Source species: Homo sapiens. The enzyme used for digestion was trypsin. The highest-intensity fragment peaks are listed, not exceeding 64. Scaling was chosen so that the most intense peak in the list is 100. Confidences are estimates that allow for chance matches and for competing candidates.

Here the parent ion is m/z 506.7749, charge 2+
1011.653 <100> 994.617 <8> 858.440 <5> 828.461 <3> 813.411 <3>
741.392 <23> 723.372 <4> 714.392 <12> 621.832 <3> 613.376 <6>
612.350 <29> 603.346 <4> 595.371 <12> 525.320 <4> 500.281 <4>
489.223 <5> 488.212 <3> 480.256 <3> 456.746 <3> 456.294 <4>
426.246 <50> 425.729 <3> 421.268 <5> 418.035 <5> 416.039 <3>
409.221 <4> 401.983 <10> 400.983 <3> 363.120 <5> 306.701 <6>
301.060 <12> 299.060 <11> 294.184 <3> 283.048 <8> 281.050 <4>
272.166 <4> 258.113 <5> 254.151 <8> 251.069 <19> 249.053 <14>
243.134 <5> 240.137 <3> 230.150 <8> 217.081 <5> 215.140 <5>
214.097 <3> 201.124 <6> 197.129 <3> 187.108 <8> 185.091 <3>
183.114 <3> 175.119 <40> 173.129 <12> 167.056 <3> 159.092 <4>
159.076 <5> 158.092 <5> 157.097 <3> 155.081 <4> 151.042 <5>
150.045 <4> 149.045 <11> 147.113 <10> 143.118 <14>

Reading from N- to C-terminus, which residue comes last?
R, that is, arginine.

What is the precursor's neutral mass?
The neutral mass is 1011.535 Da, from (m/z − 1.00728) × 2.

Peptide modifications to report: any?
No modification to report.

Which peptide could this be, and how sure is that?
ASLESVPPGR
Reliability: confident

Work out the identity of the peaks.
158.092 is y1-NH3 | 159.076 is b2 | 175.119 is y1 | 254.151 is b3-H2O | 294.184 is internal-VPP | 409.221 is y4-NH3 | 426.246 is y4 | 525.320 is y5 | 612.350 is y6 | 723.372 is y7-H2O | 741.392 is y7